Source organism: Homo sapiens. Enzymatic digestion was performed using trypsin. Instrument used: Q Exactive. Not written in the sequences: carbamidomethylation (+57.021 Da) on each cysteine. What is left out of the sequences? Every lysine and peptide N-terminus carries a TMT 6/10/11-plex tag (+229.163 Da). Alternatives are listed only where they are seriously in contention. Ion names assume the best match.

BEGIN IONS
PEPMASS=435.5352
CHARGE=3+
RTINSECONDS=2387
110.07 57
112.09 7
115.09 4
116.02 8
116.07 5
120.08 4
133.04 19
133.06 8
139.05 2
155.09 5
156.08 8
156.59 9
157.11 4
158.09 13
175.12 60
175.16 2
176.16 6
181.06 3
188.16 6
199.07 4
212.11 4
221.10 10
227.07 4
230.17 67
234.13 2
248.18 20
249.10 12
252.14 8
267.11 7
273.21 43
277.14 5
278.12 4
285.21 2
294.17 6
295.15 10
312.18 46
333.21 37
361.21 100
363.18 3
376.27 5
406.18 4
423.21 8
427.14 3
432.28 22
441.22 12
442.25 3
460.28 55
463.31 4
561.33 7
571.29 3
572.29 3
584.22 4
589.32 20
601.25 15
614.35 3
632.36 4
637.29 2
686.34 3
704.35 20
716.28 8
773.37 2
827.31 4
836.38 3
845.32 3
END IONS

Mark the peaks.
110.07 is imm. H; 112.09 is imm. R-NH3; 133.04 is imm. C(cam); 156.59 is y2++; 157.11 is y1-H2O+; 158.09 is y1-NH3+; 175.12 is y1+; 212.11 is y3-H2O++; 230.17 is intact tag; 249.10 is internal-EH-H2O; 267.11 is internal-EH; 294.17 is y2-H2O+; 295.15 is y2-NH3+; 312.18 is y2+; 333.21 is a1+; 361.21 is b1+; 423.21 is y3-H2O+; 427.14 is internal-CEH; 432.28 is a2+; 441.22 is y3+; 460.28 is b2+; 561.33 is a3+; 584.22 is y4-NH3+; 589.32 is b3+; 601.25 is y4+; 686.34 is b4-H2O+; 704.35 is b4+; 716.28 is y5+; 827.31 is y6-H2O+; 845.32 is y6+

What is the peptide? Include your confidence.
MVEDCEHR
P(correct): 0.99

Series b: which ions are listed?
b1, b2, b3 and b4.

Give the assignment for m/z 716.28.
m/z 716.28 is identified as y5+, representing the last 5 residues (DCEHR), charge 1+.

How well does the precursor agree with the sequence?
theoretical_mz=435.5357; error=-1.1 ppm.

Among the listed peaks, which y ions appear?
y1, y2, y3, y4, y5 and y6.